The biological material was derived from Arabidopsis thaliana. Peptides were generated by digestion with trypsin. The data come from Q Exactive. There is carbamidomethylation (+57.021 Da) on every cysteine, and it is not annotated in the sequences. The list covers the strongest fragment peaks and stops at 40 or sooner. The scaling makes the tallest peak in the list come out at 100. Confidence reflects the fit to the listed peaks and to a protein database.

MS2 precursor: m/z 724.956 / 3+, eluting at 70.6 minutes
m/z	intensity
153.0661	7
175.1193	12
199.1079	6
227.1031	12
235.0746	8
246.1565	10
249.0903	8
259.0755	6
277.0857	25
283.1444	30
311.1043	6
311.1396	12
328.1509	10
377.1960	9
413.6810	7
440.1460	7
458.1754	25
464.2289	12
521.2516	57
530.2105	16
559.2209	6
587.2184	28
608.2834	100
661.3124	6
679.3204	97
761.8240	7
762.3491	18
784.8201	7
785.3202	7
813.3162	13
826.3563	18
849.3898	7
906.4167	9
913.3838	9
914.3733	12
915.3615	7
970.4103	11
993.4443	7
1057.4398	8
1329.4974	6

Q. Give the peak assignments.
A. y1 at 175.1193 | EP-CO internal at 199.1079 | EP internal at 227.1031 | SM[+15.9949] internal at 235.0746 | y2 at 246.1565 | M[+15.9949]E-CO internal at 249.0903 | M[+15.9949]E-H2O internal at 259.0755 | M[+15.9949]E internal at 277.0857 | a2 at 283.1444 | YM[+15.9949] internal at 311.1043 | b2 at 311.1396 | PET internal at 328.1509 | y3 at 377.1960 | y8²⁺ at 413.6810 | YM[+15.9949]E internal at 440.1460 | b3 at 458.1754 | y4 at 464.2289 | y5 at 521.2516 | PETSD internal at 530.2105 | a4 at 559.2209 | b4 at 587.2184 | y6 at 608.2834 | y7-H2O at 661.3124 | y7 at 679.3204 | y16-H2O²⁺ at 784.8201 | y16-NH3²⁺ at 785.3202 | b6 at 813.3162 | y8 at 826.3563 | y9-CH4SO at 849.3898 | y10-CH4SO at 906.4167 | y9 at 913.3838 | y10 at 970.4103 | y11-CH4SO at 993.4443 | y11 at 1057.4398 | b12-H2O at 1329.4974

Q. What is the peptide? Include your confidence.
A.
  FYM[+15.9949]EPETSDSGSM[+15.9949]ASGSMAR 99%

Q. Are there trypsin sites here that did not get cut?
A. No missed sites.

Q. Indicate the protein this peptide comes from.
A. Protein argonaute 1 (AGO1, O04379), residues 994 to 1013 (other genes whose proteins hold it: 2).

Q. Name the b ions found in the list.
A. b2, b3, b4 and b6.

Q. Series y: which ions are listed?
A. y1, y2, y3, y4, y5, y6, y7, y8, y9, y10 and y11.